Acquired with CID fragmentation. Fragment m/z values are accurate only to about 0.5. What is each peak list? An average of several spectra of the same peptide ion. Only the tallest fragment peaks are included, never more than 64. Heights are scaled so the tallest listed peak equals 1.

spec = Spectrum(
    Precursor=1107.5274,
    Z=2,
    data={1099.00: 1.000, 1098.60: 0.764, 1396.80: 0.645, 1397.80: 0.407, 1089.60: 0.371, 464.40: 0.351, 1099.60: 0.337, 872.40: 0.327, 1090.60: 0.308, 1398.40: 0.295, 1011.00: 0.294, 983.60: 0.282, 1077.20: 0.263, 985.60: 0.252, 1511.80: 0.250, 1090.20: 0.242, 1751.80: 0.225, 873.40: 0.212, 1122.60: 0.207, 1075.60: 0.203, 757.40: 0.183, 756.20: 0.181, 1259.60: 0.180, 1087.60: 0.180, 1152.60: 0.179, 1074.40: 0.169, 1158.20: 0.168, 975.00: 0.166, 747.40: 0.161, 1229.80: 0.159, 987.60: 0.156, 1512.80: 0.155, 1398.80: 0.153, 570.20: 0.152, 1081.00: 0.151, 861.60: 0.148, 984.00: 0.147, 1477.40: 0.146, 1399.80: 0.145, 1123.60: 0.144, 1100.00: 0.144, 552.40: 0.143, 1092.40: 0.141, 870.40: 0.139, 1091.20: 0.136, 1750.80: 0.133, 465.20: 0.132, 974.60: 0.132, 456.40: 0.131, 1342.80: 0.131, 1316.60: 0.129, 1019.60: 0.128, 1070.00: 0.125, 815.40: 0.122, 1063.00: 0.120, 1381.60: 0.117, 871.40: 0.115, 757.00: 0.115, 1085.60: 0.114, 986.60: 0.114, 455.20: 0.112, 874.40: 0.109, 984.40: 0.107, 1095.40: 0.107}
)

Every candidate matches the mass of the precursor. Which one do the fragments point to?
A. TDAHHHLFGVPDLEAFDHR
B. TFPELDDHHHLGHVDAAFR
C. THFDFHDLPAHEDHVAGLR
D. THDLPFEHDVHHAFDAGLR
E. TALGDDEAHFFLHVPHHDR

B

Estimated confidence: 0.99
Peak identities: 464.40 = y4, 465.20 = y4 iso1, 815.40 = y7, 870.40 = y15++, 872.40 = y8, 873.40 = y8 iso1, 983.60 = y17++, 985.60 = y9, 986.60 = y9 iso1, 1092.40 = b9, 1099.00 = precursor-H2O++, 1122.60 = y10, 1123.60 = y10 iso1, 1259.60 = y11, 1342.80 = b11, 1381.60 = b12-H2O, 1396.80 = y12, 1397.80 = y12 iso1, 1511.80 = y13, 1512.80 = y13 iso1, 1750.80 = b15